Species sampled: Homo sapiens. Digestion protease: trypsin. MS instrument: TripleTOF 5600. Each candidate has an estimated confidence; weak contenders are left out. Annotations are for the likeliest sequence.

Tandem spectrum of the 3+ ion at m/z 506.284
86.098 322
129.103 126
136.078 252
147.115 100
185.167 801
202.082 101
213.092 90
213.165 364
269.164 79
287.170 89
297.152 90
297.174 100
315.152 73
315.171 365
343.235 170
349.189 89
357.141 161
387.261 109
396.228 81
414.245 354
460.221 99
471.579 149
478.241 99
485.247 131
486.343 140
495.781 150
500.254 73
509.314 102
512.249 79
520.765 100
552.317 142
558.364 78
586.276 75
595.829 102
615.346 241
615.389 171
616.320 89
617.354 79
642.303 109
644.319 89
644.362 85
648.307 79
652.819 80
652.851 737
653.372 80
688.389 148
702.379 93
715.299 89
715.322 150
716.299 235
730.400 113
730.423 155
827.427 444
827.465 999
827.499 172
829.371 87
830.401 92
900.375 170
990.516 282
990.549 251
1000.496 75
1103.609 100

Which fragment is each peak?
y1 = 147.115, y3 = 343.235, y5 = 558.364, y6 = 615.389, y7 = 730.400, y8 = 827.465, y9 = 990.516, y10 = 1103.609, y10++ = 552.317, y11++ = 595.829, y12++ = 652.851, y13++ = 702.379, y1-H2O = 129.103, b4-H2O = 396.228, b5-H2O = 509.314, a2 = 185.167, int. NS = 202.082, int. PDGS = 357.141, immonium L/I = 86.098, immonium Y = 136.078

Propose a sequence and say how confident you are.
{"LVNSLYPDGSKPVK": "99%"}

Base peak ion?
m/z 827.465 is assigned as y8, that is, the last 8 residues (PDGSKPVK), charge 1+.

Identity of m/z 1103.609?
m/z 1103.609 is labelled y10, which refers to the last 10 residues (LYPDGSKPVK), charge 1+.

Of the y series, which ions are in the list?
y1, y3, y5, y6, y7, y8, y9, y10, y11, y12 and y13.